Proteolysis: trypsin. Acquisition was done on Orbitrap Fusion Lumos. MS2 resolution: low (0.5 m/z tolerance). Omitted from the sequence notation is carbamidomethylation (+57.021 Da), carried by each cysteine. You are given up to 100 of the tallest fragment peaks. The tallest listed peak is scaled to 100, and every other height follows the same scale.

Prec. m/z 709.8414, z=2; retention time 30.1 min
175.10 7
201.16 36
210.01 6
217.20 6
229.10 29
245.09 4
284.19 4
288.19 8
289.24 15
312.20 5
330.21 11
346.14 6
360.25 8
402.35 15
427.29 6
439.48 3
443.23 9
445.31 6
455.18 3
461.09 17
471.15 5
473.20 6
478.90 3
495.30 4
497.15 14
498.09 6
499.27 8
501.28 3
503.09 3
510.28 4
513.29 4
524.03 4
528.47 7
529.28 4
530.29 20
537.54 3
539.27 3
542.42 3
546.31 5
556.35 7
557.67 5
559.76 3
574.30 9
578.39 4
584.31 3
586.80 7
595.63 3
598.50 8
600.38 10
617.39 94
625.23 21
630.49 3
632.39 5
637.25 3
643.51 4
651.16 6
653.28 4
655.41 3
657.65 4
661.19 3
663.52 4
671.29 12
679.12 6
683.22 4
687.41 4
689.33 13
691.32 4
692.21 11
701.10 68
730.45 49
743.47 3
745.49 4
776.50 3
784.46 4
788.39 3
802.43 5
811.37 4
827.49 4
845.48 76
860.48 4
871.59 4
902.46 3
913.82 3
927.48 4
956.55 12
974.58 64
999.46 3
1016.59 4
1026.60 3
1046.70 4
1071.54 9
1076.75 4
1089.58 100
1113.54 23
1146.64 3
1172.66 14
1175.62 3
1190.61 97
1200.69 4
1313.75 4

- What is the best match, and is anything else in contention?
  DLTDEDISQLNR
Estimated confidence: 99%

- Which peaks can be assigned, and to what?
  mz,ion
175.10,y1
201.16,a2
229.10,b2
289.24,y2
312.20,b3-H2O
330.21,b3
402.35,y3
427.29,b4-H2O
445.31,b4
513.29,y4-NH3
530.29,y4
546.31,a5
556.35,b5-H2O
574.30,b5
600.38,y5-NH3
617.39,y5
671.29,b6-H2O
689.33,b6
701.10,precursor-H2O 2+
730.45,y6
784.46,b7-H2O
802.43,b7
827.49,y7-H2O
845.48,y7
956.55,y8-H2O
974.58,y8
999.46,b9-H2O
1071.54,y9-H2O
1089.58,y9
1113.54,b10-NH3
1172.66,y10-H2O
1190.61,y10

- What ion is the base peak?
  m/z 1089.58 represents y9, namely the last 9 residues (DEDISQLNR), charge 1+.

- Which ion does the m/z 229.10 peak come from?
  Identity of m/z 229.10: b2 - the first 2 residues (DL), charge 1+.

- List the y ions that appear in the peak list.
  y1, y2, y3, y4, y5, y6, y7, y8, y9 and y10.